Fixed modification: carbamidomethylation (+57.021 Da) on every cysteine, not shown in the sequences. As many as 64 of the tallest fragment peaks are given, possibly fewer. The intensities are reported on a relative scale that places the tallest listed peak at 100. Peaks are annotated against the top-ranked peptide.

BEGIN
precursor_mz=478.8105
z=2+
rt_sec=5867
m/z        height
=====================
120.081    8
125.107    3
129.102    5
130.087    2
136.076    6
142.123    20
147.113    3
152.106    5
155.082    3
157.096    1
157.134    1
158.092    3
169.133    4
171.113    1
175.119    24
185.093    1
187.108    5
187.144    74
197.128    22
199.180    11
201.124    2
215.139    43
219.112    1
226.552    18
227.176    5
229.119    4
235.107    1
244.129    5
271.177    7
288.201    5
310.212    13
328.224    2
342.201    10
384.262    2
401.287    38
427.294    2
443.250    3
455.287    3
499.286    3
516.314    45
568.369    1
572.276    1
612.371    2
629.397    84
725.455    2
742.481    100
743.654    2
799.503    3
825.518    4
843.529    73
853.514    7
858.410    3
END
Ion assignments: 175.119 y1 +R; 288.201 y2 +L; 401.287 y3 +I; 516.314 y4 +D; 629.397 y5 +L; 742.481 y6 +I; 843.529 y7 +T; 215.139 b2 +IT; 328.224 b3 +I; 158.092 y1-NH3; 271.177 y2-NH3; 384.262 y3-NH3; 499.286 y4-NH3; 612.371 y5-NH3; 725.455 y6-NH3; 825.518 y7-H2O; 197.128 b2-H2O; 310.212 b3-H2O; 187.144 a2; 199.180 int IL-CO; 201.124 int LD-CO; 227.176 int IL; 229.119 int LD; 342.201 int ILD; 443.250 int TILD; 455.287 int ILDI
First choice: ITILDILR
Chance of being right: 0.99
Elemental formula: C44H81N11O12
Monoisotopic mass: 955.6066 Da
Explained intensity: 84%
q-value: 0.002
Protein match: Sugar phosphate permease (Ferpe_1783, H9UE93)
Protein's organism: Fervidobacterium pennivorans

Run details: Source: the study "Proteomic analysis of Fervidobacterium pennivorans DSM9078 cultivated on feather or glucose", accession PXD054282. Sample origin: Fervidobacterium pennivorans DSM 9078. Recorded for this sample: strain: DSM 9078; genome: CP003260. The proteins underwent trypsin digestion. Instrument: Orbitrap Exploris 480.